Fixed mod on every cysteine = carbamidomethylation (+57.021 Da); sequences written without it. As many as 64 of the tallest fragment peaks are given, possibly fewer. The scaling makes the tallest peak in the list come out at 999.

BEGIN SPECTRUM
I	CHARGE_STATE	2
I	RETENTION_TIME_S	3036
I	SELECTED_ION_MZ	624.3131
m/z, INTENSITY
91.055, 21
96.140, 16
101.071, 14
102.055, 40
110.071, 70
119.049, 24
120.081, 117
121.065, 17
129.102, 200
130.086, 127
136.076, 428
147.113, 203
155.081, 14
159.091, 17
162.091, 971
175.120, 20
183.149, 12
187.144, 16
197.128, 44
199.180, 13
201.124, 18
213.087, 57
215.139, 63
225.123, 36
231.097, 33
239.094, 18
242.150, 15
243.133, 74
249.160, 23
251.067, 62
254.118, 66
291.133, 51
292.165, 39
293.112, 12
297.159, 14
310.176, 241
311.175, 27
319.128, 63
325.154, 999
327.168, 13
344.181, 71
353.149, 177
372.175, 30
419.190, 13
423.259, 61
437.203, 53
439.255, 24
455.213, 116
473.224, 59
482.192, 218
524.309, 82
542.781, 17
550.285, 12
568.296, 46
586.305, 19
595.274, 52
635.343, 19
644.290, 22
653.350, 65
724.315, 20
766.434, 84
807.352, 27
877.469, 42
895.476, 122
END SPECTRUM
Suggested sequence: (+26)-YYEIETLYK
Confidence: more likely than not
Observed mass: 1246.612 Da
Labelled peaks:
immonium E	102.06
y1-H2O	129.10
y1-NH3	130.09
immonium Y	136.08
y1	147.11
a1	162.09
int TL-CO	187.14
int TL-H2O	197.13
int ET-H2O	213.09
int TL	215.14
int EI-H2O	225.12
int ET	231.10
int EI	243.13
y2-H2O	292.17
int YE	293.11
y2	310.18
a2	325.15
int IET	344.18
b2	353.15
int EIE	372.18
y3	423.26
int EIET	473.22
b3	482.19
y4	524.31
b4	595.27
y5-H2O	635.34
y5	653.35
b5	724.32
y6	766.43
b6-H2O	807.35
y7-H2O	877.47
y7	895.48

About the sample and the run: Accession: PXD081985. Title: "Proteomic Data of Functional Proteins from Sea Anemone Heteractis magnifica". Sample conditions: organism: Heteractis magnifica; material: tentacle tissue. Enzymatic digestion was performed using trypsin. Instrument and fragmentation method: Q Exactive, HCD.